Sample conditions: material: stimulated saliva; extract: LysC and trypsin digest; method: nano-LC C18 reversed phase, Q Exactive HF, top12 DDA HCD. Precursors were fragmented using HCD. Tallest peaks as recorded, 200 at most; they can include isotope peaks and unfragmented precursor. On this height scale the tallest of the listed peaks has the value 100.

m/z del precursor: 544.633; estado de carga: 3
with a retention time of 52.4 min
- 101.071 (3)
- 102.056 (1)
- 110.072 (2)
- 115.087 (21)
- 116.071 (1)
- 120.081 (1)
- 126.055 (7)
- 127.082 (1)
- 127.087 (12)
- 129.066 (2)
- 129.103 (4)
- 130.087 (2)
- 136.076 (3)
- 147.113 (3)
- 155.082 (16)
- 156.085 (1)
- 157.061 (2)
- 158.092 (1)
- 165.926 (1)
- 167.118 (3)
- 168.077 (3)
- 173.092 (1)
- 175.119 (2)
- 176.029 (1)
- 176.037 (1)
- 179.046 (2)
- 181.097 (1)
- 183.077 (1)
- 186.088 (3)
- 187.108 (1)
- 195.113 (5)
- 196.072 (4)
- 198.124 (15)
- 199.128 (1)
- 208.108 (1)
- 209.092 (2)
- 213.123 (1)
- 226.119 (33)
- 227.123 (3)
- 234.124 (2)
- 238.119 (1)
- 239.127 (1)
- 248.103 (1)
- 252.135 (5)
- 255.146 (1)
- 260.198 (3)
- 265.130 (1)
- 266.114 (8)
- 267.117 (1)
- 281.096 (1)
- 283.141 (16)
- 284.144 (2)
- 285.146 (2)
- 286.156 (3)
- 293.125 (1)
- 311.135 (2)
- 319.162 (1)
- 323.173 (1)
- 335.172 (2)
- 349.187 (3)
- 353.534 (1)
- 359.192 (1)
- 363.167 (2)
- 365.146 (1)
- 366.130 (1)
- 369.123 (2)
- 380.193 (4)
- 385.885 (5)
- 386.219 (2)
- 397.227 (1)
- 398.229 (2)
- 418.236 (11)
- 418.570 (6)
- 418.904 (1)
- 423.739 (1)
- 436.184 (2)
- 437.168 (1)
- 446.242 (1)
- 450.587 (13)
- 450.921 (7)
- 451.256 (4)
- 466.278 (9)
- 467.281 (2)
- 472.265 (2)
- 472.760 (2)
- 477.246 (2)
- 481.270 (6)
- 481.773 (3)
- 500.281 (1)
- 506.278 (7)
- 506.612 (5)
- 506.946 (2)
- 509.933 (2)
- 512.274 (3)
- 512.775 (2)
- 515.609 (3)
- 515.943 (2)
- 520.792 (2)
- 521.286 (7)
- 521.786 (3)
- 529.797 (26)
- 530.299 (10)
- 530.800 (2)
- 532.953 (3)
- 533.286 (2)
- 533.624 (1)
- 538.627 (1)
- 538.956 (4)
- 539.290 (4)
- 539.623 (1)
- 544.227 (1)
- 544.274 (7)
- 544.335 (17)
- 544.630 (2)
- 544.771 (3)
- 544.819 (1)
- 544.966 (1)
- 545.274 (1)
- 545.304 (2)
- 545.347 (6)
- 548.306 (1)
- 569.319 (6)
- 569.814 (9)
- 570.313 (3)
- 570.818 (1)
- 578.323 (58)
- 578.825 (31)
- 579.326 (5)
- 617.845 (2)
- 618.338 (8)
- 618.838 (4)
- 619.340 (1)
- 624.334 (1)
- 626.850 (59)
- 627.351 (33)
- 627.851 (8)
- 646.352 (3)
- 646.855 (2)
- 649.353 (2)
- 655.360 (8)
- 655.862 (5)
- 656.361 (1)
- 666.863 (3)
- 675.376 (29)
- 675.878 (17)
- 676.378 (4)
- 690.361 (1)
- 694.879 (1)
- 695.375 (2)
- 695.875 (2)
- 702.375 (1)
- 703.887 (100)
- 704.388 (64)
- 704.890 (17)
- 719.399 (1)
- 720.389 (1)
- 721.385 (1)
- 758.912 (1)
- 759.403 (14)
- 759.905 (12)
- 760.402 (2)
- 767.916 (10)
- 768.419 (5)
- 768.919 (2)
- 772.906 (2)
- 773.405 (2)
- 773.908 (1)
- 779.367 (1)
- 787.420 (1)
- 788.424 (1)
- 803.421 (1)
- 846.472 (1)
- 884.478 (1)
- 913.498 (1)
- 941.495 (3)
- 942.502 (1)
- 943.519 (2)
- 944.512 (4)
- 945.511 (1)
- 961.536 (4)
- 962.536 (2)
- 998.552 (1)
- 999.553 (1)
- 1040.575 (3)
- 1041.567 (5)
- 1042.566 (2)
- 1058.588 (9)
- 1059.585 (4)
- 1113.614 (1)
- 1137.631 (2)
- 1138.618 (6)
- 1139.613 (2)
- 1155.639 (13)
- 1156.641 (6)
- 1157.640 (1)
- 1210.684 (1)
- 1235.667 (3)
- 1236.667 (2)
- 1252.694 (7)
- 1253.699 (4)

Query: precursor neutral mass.
1630.877 Da. Working: subtract the proton mass 1.00728 from the m/z, then multiply by 3.

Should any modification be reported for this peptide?
No, none.

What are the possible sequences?
PQGPPPPPQGGRPPRP
How sure: firm

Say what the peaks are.
y14++ 703.887, y14++ M+1 704.388, y12++ 626.850, y11++ 578.323, b2 226.119, y12++ M+1 627.351, y11++ M+1 578.825, y13++ 675.376, y10++ 529.797, y13++ M+1 675.878, y14++ M+2 704.890, b3 283.141, int. GP 155.082, a2 198.124, y15-NH3++ 759.403, y13+++ 450.587, y11 1155.639, y15-NH3++ M+1 759.905, int. GP-CO 127.087, y10++ M+1 530.299, y15++ 767.916, y4 466.278, y10 1058.588, y11-NH3++ 569.814, y12-NH3++ 618.338, b3-NH3 266.114, y12++ M+2 627.851, y10-NH3++ 521.286, y13+++ M+1 450.921, y12 1252.694, y11-NH3 1138.618, y9++ 481.270, y11 M+1 1156.641, y11++ M+2 579.326, int. GPP 252.135, y15++ M+1 768.419, int. PP 195.113, y10-NH3 1041.567, y13+++ M+2 451.256, y13++ M+2 676.378, y9-NH3 944.512, b4 380.193, precursor-NH3+++ M+1 539.290, y12 M+1 1253.699, y9 961.536, y12-NH3++ M+1 618.838, y10 M+1 1059.585, precursor-NH3+++ 538.956, y11-NH3++ M+1 570.313, y12-NH3 1235.667, int. PP-CO 167.118, int. GPPP 349.187, y10-NH3++ M+1 521.786, y9++ M+1 481.773, b2 M+1 227.123, int. QG 186.088, imm. Q 101.071, y13-NH3++ 666.863, b3 M+1 284.144, y15-NH3++ M+2 760.402, y14-NH3++ 695.375, b5 477.246, y14-NH3++ M+1 695.875, y12-NH3 M+1 1236.667, y11-NH3 M+1 1139.613, y10++ M+2 530.800, y9-NH3++ 472.760, b2-NH3 209.092, b4-NH3 363.167, y10-NH3 M+1 1042.566, y15++ M+2 768.919, precursor+++ 544.630, y9 M+1 962.536, y4 M+1 467.281, precursor+++ M+2 545.304, precursor+++ M+1 544.966, y11 M+2 1157.640, b15++ 758.912, y7-NH3 719.399, precursor-H2O+++ 538.627, y12-NH3++ M+2 619.340, y9-NH3 M+1 945.511, int. GP M+1 156.085, precursor-NH3+++ M+2 539.623, y1 116.071, b2-H2O 208.108, b3-H2O 265.130, int. QG-CO 158.092, a2 M+1 199.128, a3 255.146, b3-NH3 M+1 267.117, int. PPQ 323.173, y11-NH3++ M+2 570.818